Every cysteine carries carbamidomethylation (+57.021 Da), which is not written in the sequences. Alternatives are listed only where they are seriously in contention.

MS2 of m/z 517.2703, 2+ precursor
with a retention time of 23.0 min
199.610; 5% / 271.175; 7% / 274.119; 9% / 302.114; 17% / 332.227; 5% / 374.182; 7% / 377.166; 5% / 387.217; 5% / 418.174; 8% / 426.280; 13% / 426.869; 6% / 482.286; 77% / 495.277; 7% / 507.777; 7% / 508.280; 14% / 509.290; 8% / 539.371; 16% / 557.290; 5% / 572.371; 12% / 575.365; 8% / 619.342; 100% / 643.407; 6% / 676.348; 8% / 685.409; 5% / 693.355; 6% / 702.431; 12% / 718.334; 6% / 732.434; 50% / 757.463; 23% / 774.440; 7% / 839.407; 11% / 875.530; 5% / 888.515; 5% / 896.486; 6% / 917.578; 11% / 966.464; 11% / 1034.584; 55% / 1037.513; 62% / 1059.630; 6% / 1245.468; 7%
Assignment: DWIHGHIR
Probability correct: 0.55
Observed mass: 1032.526 Da
Identified fragments:
199.610; 5% "?" / 271.175; 7% "y2-NH3" / 274.119; 9% "a2" / 302.114; 17% "b2" / 332.227; 5% "?" / 374.182; 7% "?" / 377.166; 5% "?" / 387.217; 5% "?" / 418.174; 8% "?" / 426.280; 13% "?" / 426.869; 6% "?" / 482.286; 77% "y4" / 495.277; 7% "?" / 507.777; 7% "?" / 508.280; 14% "?" / 509.290; 8% "?" / 539.371; 16% "?" / 557.290; 5% "?" / 572.371; 12% "?" / 575.365; 8% "?" / 619.342; 100% "y5" / 643.407; 6% "?" / 676.348; 8% "?" / 685.409; 5% "?" / 693.355; 6% "?" / 702.431; 12% "?" / 718.334; 6% "?" / 732.434; 50% "y6" / 757.463; 23% "?" / 774.440; 7% "?" / 839.407; 11% "?" / 875.530; 5% "?" / 888.515; 5% "?" / 896.486; 6% "?" / 917.578; 11% "?" / 966.464; 11% "?" / 1034.584; 55% "?" / 1037.513; 62% "?" / 1059.630; 6% "?" / 1245.468; 7% "?"

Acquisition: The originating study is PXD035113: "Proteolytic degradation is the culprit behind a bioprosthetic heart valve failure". Sample organism: Homo sapiens. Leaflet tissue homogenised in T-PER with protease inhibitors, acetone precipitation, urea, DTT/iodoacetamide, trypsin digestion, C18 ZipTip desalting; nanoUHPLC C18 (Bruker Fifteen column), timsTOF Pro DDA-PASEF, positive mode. enzyme=trypsin.